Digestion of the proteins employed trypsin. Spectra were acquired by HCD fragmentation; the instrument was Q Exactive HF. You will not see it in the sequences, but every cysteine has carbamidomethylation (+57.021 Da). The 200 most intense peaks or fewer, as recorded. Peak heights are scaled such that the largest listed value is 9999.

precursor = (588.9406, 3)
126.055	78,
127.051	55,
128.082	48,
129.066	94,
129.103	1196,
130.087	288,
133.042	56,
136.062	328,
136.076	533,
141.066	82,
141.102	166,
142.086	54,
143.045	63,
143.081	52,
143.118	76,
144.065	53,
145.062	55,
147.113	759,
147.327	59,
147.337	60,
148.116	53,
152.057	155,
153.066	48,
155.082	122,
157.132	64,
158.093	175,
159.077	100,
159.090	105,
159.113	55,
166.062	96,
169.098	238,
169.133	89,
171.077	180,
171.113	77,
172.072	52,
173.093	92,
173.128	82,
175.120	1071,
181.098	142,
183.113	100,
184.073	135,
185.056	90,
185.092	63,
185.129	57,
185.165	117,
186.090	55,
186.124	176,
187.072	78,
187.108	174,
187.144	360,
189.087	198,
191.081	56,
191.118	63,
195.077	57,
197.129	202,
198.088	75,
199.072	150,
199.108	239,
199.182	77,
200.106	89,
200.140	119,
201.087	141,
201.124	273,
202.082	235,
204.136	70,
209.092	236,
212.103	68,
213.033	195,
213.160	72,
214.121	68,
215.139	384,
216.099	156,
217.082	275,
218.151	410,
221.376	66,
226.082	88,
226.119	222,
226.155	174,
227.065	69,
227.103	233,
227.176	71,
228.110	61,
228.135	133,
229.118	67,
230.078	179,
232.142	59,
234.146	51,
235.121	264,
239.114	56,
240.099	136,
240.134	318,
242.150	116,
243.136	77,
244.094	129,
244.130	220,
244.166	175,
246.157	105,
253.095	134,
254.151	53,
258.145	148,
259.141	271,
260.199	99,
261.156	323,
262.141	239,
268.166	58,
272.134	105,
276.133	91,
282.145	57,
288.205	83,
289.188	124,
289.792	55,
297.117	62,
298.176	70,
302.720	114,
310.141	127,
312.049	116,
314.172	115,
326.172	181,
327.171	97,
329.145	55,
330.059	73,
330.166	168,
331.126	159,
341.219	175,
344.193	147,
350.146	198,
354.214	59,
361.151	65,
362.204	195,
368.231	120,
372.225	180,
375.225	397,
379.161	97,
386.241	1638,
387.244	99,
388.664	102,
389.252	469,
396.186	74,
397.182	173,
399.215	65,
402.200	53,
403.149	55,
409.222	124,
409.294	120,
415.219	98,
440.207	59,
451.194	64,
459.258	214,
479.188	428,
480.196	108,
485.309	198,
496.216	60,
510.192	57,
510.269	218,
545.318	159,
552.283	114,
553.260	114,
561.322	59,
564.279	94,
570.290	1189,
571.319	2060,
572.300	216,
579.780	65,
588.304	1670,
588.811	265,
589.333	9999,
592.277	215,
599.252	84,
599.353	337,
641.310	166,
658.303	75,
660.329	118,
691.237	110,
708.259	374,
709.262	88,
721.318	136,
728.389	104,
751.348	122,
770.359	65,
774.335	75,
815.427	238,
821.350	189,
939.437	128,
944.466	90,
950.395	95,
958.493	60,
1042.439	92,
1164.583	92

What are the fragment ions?
y1 +K: 147.113
y2 +A: 218.151
y3 +A: 289.188
y4 +P: 386.241
y5 +V: 485.309
y6 +N: 599.353
y7 +E: 728.389
y8 +S: 815.427
y9 +E: 944.466
b2 +ND: 230.078
b6: 708.259
b7 +I: 821.350
b8 +E: 950.395
b14²⁺: 774.335
y1-H2O: 129.103
y1-NH3: 130.087
y2-H2O: 200.140
y2-NH3: 201.124
y4-H2O: 368.231
y8-H2O²⁺: 399.215
b6-NH3: 691.237
a2: 202.082
int(PAA): 240.134
int(VPA): 268.166
int(IES): 330.166
int(SEN): 331.126
int(DPH): 350.146
int(PHDE): 479.188
int(PHDEI): 592.277
int(PHDEIE): 721.318
y1 M+1: 148.116
y4 M+1: 387.244
int(PHDE) M+1: 480.196
b6 M+1: 709.262

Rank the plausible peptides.
NDPHDEIESENVPAAK
Certainty: almost certain

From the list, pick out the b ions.
b2, b6, b7, b8 and b14.